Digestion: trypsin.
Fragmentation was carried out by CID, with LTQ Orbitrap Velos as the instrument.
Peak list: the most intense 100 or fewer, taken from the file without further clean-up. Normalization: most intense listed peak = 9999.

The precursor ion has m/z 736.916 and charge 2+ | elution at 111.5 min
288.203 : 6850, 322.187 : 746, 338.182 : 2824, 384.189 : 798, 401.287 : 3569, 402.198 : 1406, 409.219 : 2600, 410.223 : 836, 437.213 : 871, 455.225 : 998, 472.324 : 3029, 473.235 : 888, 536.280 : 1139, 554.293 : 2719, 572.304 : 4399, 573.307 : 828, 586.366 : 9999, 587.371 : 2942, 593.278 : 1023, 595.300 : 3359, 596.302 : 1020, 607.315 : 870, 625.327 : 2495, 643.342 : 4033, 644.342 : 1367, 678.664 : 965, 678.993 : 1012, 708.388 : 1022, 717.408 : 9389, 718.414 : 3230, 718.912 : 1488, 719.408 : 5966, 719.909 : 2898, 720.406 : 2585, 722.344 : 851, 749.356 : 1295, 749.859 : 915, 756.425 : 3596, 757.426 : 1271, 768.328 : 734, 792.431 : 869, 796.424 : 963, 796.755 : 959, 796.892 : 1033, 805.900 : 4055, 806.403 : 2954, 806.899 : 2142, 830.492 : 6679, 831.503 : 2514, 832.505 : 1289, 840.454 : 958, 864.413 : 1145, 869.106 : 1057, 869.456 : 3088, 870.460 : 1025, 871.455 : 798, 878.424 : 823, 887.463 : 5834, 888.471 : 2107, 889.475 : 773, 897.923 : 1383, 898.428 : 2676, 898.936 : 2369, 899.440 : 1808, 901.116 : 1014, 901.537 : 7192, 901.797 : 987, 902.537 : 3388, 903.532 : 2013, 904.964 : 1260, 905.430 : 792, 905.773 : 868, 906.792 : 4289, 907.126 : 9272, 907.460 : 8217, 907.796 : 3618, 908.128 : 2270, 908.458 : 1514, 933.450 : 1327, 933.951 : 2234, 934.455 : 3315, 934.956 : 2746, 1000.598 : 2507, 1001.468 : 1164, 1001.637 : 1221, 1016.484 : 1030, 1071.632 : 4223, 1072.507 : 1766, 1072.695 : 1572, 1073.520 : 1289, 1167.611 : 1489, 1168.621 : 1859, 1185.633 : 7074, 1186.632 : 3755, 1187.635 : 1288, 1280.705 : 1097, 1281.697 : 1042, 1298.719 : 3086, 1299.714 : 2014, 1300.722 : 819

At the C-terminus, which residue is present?
Arginine, written R.

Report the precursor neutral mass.
1471.817 Da; that is (m/z − 1.00728) times 2.

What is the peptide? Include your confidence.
{"GGSTVAVAIMNALLR": "99%"}

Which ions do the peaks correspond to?
y2 at 288.203; b5-H2O at 384.189; y3 at 401.287; b5 at 402.198; b6-H2O at 455.225; y4 at 472.324; b6 at 473.235; b7-H2O at 554.293; b7 at 572.304; b7 13C at 573.307; y5 at 586.366; y5 13C at 587.371; b8-H2O at 625.327; b8 at 643.342; b8 13C at 644.342; y6 at 717.408; y6 13C at 718.414; b9 at 756.425; b9 13C at 757.426; y7 at 830.492; y7 13C at 831.503; y7 13C2 at 832.505; b10-H2O at 869.456; b10-H2O 13C at 870.460; b10 at 887.463; b10 13C at 888.471; b10 13C2 at 889.475; y8 at 901.537; y8 13C at 902.537; y9 at 1000.598; y10 at 1071.632; b13-H2O at 1167.611; b13-H2O 13C at 1168.621; b13 at 1185.633; b13 13C at 1186.632; b13 13C2 at 1187.635; b14-H2O at 1280.705; b14 at 1298.719; b14 13C at 1299.714; b14 13C2 at 1300.722

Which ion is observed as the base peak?
You are looking at y5 at m/z 586.366, which corresponds to the last 5 residues (NALLR), charge 1+.

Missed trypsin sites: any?
Zero.

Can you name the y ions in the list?
y2, y3, y4, y5, y6, y7, y8, y9 and y10.